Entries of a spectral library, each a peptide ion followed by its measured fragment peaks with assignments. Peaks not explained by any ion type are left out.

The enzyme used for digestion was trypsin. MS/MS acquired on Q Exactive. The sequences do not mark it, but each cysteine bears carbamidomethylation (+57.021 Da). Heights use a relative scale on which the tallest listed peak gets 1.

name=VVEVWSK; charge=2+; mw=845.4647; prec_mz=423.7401
m/z=102.056 | ab=0.03 | ion=immonium E
m/z=129.102 | ab=0.37 | ion=y1-H2O
m/z=130.086 | ab=0.13 | ion=y1-NH3
m/z=147.113 | ab=0.27 | ion=y1
m/z=159.092 | ab=0.91 | ion=immonium W
m/z=171.149 | ab=1.00 | ion=a2
m/z=199.144 | ab=0.17 | ion=b2
m/z=201.123 | ab=0.21 | ion=internal VE-CO
m/z=211.107 | ab=0.02 | ion=internal VE-H2O
m/z=216.134 | ab=0.11 | ion=y2-H2O
m/z=229.118 | ab=0.41 | ion=internal VE
m/z=234.145 | ab=0.62 | ion=y2
m/z=246.122 | ab=0.03 | ion=internal WS-CO
m/z=258.160 | ab=0.05 | ion=internal VW-CO
m/z=274.118 | ab=0.06 | ion=internal WS
m/z=286.155 | ab=0.02 | ion=internal VW
m/z=328.187 | ab=0.15 | ion=b3
m/z=397.185 | ab=0.02 | ion=internal EVW-H2O
m/z=415.197 | ab=0.05 | ion=internal EVW
m/z=420.224 | ab=0.58 | ion=y3
m/z=519.291 | ab=0.18 | ion=y4
m/z=630.322 | ab=0.06 | ion=y5-H2O
m/z=648.332 | ab=0.24 | ion=y5
m/z=747.400 | ab=0.15 | ion=y6
$$$$
Match probability: 0.99

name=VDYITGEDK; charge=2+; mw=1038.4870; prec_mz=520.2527
m/z=102.055 | ab=0.02 | ion=immonium E
m/z=129.103 | ab=0.19 | ion=y1-H2O
m/z=130.087 | ab=0.09 | ion=y1-NH3
m/z=136.076 | ab=1.00 | ion=immonium Y
m/z=147.113 | ab=0.12 | ion=y1
m/z=159.078 | ab=0.09 | ion=internal TG
m/z=187.072 | ab=0.03 | ion=internal GE
m/z=187.108 | ab=0.27 | ion=a2
m/z=187.145 | ab=0.02 | ion=internal IT-CO
m/z=215.103 | ab=0.23 | ion=b2
m/z=215.138 | ab=0.02 | ion=internal IT
m/z=244.129 | ab=0.06 | ion=y2-H2O
m/z=245.113 | ab=0.03 | ion=y2-NH3
m/z=249.160 | ab=0.19 | ion=internal YI-CO
m/z=251.103 | ab=0.14 | ion=internal DY-CO
m/z=262.140 | ab=0.37 | ion=y2
m/z=277.155 | ab=0.03 | ion=internal YI
m/z=279.098 | ab=0.09 | ion=internal DY
m/z=288.119 | ab=0.03 | ion=internal TGE
m/z=302.099 | ab=0.03 | ion=internal GED
m/z=373.170 | ab=0.08 | ion=y3-H2O
m/z=378.163 | ab=0.02 | ion=b3
m/z=391.181 | ab=0.04 | ion=y3
m/z=403.147 | ab=0.13 | ion=internal TGED
m/z=430.197 | ab=0.02 | ion=y4-H2O
m/z=448.205 | ab=0.25 | ion=y4
m/z=531.239 | ab=0.04 | ion=y5-H2O
m/z=549.251 | ab=0.68 | ion=y5
m/z=662.336 | ab=0.21 | ion=y6
m/z=825.397 | ab=0.14 | ion=y7
m/z=940.424 | ab=0.12 | ion=y8
$$$$
Match probability: 0.99

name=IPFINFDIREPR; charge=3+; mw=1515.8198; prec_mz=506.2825
m/z=102.055 | ab=0.02 | ion=immonium E
m/z=112.087 | ab=0.06 | ion=immonium R-NH3
m/z=120.081 | ab=0.75 | ion=immonium F
m/z=158.093 | ab=0.07 | ion=y1-NH3
m/z=175.120 | ab=0.21 | ion=y1
m/z=183.149 | ab=0.04 | ion=a2
m/z=200.139 | ab=0.02 | ion=internal IN-CO
m/z=217.134 | ab=0.44 | ion=internal PF-CO
m/z=228.136 | ab=0.04 | ion=internal IN
m/z=245.129 | ab=0.22 | ion=internal PF
m/z=255.146 | ab=0.04 | ion=y2-NH3
m/z=270.191 | ab=0.04 | ion=internal IR
m/z=272.172 | ab=1.00 | ion=y2
m/z=358.214 | ab=0.05 | ion=b3
m/z=399.234 | ab=0.06 | ion=internal IRE
m/z=523.769 | ab=0.03 | ion=y8^2
m/z=653.379 | ab=0.03 | ion=y5-NH3
m/z=670.395 | ab=0.92 | ion=y5
m/z=734.356 | ab=0.03 | ion=internal PFINFD
m/z=768.398 | ab=0.03 | ion=y6-NH3
m/z=915.472 | ab=0.03 | ion=y7-NH3
m/z=1159.621 | ab=0.40 | ion=y9
m/z=1306.703 | ab=0.45 | ion=y10
m/z=1403.739 | ab=0.13 | ion=y11
$$$$
Match probability: 0.99

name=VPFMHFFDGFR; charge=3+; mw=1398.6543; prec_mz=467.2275
m/z=110.069 | ab=0.93 | ion=immonium H
m/z=120.081 | ab=1.00 | ion=immonium F
m/z=158.093 | ab=0.05 | ion=y1-NH3
m/z=175.119 | ab=0.29 | ion=y1
m/z=217.134 | ab=0.26 | ion=internal PF-CO
m/z=241.113 | ab=0.07 | ion=internal MH-CO
m/z=245.129 | ab=0.23 | ion=internal PF
m/z=257.139 | ab=0.09 | ion=internal HF-CO
m/z=269.107 | ab=0.07 | ion=internal MH
m/z=285.136 | ab=0.04 | ion=internal HF
m/z=379.211 | ab=0.53 | ion=y3
m/z=416.175 | ab=0.08 | ion=internal FMH
m/z=463.221 | ab=0.08 | ion=y7^2
m/z=494.236 | ab=0.12 | ion=y4
m/z=602.279 | ab=0.07 | ion=y9^2
m/z=641.306 | ab=0.29 | ion=y5
m/z=788.369 | ab=0.48 | ion=y6
m/z=925.439 | ab=0.08 | ion=y7
$$$$
Match probability: 0.99

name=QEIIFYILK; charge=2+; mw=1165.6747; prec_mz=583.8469
m/z=101.072 | ab=0.21 | ion=a1
m/z=102.055 | ab=0.17 | ion=immonium E
m/z=120.081 | ab=0.85 | ion=immonium F
m/z=129.103 | ab=1.00 | ion=y1-H2O
m/z=130.087 | ab=0.61 | ion=y1-NH3
m/z=136.076 | ab=0.74 | ion=immonium Y
m/z=147.113 | ab=0.69 | ion=y1
m/z=199.181 | ab=0.30 | ion=internal II-CO
m/z=227.176 | ab=0.25 | ion=internal II
m/z=230.114 | ab=0.20 | ion=a2
m/z=233.165 | ab=0.16 | ion=internal IF-CO
m/z=240.099 | ab=0.46 | ion=b2-H2O
m/z=241.082 | ab=0.20 | ion=b2-NH3
m/z=242.188 | ab=0.07 | ion=y2-H2O
m/z=243.172 | ab=0.06 | ion=y2-NH3
m/z=249.161 | ab=0.18 | ion=internal YI-CO
m/z=258.109 | ab=0.28 | ion=b2
m/z=260.197 | ab=0.66 | ion=y2
m/z=261.159 | ab=0.58 | ion=internal IF
m/z=277.155 | ab=0.14 | ion=internal YI
m/z=283.146 | ab=0.34 | ion=internal FY-CO
m/z=311.140 | ab=0.58 | ion=internal FY
m/z=353.184 | ab=0.31 | ion=b3-H2O
m/z=354.166 | ab=0.08 | ion=b3-NH3
m/z=371.193 | ab=0.05 | ion=b3
m/z=373.281 | ab=0.19 | ion=y3
m/z=374.245 | ab=0.16 | ion=internal IIF
m/z=390.239 | ab=0.06 | ion=y6-NH3^2
m/z=424.223 | ab=0.78 | ion=internal IFY
m/z=466.268 | ab=0.22 | ion=b4-H2O
m/z=536.348 | ab=0.20 | ion=y4
m/z=613.334 | ab=0.75 | ion=b5-H2O
m/z=683.415 | ab=0.38 | ion=y5
m/z=776.394 | ab=0.42 | ion=b6-H2O
$$$$
Match probability: 0.99